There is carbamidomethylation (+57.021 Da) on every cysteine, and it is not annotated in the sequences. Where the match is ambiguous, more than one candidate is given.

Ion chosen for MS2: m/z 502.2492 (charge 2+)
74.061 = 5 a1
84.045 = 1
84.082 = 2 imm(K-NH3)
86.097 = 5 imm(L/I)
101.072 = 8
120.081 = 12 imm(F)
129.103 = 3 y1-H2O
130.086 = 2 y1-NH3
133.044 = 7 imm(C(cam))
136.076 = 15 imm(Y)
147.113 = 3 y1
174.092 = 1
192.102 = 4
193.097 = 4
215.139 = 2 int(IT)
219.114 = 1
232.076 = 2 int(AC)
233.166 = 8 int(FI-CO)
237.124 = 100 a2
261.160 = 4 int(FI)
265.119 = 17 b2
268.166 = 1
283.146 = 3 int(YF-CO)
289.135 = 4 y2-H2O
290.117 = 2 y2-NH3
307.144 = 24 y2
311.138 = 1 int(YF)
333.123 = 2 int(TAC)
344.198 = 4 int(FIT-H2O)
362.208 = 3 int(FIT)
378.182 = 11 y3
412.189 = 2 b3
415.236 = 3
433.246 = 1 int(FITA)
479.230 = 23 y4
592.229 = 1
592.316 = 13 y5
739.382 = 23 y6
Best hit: TYFITACK (very strong)
Modifications: only the fixed ones | Elemental formula: C46H70N10O13S | Precursor error: -0.6 ppm | Matched intensity: 92% | Cleavages seen: 6 of 7 | Source protein: Eukaryotic translation initiation factor 3 subunit I (TIF34, A0A2H3FFC3) | Residues: 204-211 | Measured neutral mass: 1002.484 Da | Stretches of unproven order: T1-Y2

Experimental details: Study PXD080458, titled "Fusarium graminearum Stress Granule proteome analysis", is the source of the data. Sample: Fusarium graminearum. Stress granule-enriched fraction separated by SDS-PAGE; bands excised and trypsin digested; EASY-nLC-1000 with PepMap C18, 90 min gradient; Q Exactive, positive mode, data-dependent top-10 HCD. Sample conditions: extract: stress granule-enriched fraction. The enzyme used for digestion was trypsin. Run on Q Exactive.